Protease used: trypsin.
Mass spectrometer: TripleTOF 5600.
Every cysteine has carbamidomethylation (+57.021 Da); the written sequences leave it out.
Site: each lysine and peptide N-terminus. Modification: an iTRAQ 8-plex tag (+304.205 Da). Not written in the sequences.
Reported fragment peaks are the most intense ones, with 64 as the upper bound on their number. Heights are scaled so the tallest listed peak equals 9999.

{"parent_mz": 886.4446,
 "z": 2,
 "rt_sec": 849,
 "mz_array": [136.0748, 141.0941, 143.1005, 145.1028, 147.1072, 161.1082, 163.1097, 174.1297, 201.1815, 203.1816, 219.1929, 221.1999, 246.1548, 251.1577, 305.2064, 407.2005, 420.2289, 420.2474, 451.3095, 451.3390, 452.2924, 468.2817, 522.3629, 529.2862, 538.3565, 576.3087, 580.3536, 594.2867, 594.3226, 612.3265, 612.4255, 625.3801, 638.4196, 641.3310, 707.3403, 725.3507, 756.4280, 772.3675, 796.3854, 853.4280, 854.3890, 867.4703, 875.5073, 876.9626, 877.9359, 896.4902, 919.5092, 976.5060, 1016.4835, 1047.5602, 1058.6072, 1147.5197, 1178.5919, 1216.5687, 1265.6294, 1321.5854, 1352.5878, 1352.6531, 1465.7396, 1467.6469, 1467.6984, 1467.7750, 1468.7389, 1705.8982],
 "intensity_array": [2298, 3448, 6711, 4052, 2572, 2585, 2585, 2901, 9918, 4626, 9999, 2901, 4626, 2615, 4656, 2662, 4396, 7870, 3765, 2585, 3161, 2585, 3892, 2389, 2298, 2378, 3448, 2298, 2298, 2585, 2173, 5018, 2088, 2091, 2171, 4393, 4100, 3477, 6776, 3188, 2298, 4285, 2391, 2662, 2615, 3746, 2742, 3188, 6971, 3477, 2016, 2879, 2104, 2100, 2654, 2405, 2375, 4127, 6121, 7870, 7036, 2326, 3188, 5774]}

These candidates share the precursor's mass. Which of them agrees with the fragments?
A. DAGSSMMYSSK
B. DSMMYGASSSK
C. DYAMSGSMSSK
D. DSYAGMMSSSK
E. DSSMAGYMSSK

E

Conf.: 0.99
Fragment assignments:
136.0748: imm Y
420.2474: b1
538.3565: y2
576.3087: b3-18
625.3801: y3
707.3403: b4-18
725.3507: b4
756.4280: y4
796.3854: b5
877.9359: p-17^2
919.5092: y5
976.5060: y6
1016.4835: b7
1047.5602: y7
1147.5197: b8
1178.5919: y8
1265.6294: y9
1321.5854: b10
1352.6531: y10